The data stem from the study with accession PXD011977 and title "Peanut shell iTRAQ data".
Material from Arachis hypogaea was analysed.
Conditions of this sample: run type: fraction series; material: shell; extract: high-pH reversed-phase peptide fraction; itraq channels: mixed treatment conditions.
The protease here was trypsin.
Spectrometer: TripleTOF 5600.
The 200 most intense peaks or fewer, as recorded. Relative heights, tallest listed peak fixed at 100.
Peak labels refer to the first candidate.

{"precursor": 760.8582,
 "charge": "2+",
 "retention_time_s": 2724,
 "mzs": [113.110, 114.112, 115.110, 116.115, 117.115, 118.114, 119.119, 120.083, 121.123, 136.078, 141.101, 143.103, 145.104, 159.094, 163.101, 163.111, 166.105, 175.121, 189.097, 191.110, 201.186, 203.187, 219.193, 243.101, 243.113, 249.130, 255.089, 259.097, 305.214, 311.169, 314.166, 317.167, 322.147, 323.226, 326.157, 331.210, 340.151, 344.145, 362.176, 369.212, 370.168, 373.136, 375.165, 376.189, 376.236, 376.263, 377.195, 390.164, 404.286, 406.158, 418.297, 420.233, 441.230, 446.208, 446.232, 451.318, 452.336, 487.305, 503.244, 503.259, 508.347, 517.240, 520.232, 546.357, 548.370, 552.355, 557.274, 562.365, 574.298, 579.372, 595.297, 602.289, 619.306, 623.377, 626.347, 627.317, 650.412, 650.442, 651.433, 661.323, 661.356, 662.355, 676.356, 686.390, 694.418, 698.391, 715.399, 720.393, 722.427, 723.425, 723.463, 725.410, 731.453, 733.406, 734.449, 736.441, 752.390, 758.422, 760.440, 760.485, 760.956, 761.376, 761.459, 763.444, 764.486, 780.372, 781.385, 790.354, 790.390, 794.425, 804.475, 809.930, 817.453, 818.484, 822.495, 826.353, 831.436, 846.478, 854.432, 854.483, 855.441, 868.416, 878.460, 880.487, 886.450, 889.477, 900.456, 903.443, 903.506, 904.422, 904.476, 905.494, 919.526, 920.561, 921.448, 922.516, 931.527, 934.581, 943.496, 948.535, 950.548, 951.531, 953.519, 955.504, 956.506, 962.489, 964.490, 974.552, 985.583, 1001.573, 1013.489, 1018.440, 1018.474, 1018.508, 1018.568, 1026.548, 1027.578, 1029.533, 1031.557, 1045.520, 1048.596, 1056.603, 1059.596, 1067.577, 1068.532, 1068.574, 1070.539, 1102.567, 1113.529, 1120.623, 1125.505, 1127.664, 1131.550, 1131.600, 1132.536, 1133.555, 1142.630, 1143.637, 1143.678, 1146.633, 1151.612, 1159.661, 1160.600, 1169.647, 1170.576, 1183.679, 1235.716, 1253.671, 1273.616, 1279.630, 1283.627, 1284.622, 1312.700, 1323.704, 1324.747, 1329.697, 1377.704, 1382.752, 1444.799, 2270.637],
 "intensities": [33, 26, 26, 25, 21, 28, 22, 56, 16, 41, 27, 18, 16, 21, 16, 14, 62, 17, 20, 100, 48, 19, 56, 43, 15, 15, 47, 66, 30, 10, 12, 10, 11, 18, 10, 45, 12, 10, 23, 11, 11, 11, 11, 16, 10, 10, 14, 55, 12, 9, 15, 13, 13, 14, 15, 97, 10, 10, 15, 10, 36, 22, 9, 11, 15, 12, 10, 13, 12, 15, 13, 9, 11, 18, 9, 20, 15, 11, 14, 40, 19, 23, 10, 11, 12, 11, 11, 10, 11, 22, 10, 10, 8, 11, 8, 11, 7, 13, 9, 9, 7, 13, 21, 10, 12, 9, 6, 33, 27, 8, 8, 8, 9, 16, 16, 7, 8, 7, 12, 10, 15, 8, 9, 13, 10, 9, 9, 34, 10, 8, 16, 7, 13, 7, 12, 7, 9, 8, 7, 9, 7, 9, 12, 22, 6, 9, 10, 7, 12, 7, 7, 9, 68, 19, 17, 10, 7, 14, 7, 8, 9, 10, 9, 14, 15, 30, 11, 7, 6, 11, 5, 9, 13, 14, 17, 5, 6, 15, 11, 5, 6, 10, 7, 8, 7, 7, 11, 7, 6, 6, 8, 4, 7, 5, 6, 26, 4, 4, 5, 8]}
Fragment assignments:
  175.121 y1
  331.210 y3
  446.232 y4
  574.298 y5
  661.323 y6
  790.354 y7
  903.443 y8
  1018.474 y9
  1131.550 y10
  243.101 b2
  390.164 b3
  503.244 b4
  557.274 y5-NH3
  1113.529 y10-H2O
  362.176 a3
  113.110 reporter
  114.112 reporter
  115.110 reporter
  116.115 reporter
  117.115 reporter
  118.114 reporter
  119.119 reporter
  121.123 reporter
Sequences that fit:
#1 [Acetyl]-AEFLDLESQDGVR: near certain
Formula: C65H101N17O25 | Bonds covered: 10 of 12 | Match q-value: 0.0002